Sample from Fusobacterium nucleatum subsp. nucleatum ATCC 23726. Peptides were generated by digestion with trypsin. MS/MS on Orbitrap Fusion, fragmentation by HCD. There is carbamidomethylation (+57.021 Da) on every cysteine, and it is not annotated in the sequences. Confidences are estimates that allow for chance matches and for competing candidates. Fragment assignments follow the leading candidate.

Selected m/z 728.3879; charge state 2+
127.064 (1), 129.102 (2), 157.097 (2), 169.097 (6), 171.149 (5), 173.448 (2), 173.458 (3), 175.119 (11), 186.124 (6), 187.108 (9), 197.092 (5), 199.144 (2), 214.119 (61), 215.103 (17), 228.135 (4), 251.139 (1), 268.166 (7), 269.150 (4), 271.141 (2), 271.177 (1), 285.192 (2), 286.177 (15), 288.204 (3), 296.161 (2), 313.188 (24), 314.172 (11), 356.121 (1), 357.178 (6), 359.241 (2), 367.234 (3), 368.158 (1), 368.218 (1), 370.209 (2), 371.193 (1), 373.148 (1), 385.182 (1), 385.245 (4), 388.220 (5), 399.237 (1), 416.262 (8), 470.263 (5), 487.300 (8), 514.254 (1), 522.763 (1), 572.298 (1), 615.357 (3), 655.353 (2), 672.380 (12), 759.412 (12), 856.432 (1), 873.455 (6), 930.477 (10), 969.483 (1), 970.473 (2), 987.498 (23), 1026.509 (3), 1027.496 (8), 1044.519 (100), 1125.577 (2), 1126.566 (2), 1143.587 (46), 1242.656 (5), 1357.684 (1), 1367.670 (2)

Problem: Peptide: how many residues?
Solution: 16 residues.

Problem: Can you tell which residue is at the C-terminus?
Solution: The residue is arginine (R).

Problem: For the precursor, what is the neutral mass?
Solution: With 1.00728 as the proton mass, (m/z − 1.00728) × 2 = 1454.761 Da.

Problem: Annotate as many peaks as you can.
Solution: internal-VG-CO = 129.102, internal-VG = 157.097, internal-VV-CO = 171.149, y1 = 175.119, a2 = 186.124, b2-NH3 = 197.092, internal-VV = 199.144, b2 = 214.119, internal-VGGG = 271.141, y2-NH3 = 271.177, a3 = 285.192, y2 = 288.204, b3-NH3 = 296.161, b3 = 313.188, y3 = 359.241, internal-NVVG = 370.209, y4-NH3 = 399.237, y4 = 416.262, y5 = 487.300, y12-NH3++ = 514.254, y12++ = 522.763, y13++ = 572.298, y6 = 615.357, y7-NH3 = 655.353, y7 = 672.380, y8 = 759.412, y9-NH3 = 856.432, y9 = 873.455, y10 = 930.477, b11 = 969.483, y11-NH3 = 970.473, y11 = 987.498, y12-H2O = 1026.509, y12-NH3 = 1027.496, y12 = 1044.519, y13-H2O = 1125.577, y13-NH3 = 1126.566, y13 = 1143.587, y14 = 1242.656

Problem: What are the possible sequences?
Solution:
1) VNVVGGGNSGQAGAIR - 99%

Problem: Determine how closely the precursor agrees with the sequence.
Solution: Error in ppm: +1.6 (calculated m/z 728.3868).

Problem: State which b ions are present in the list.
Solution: b2, b3 and b11.

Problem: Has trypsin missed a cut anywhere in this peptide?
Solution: No site was missed.

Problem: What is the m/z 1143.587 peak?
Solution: Peak at m/z 1143.587, assigned y13: the last 13 residues (VGGGNSGQAGAIR), charge 1+.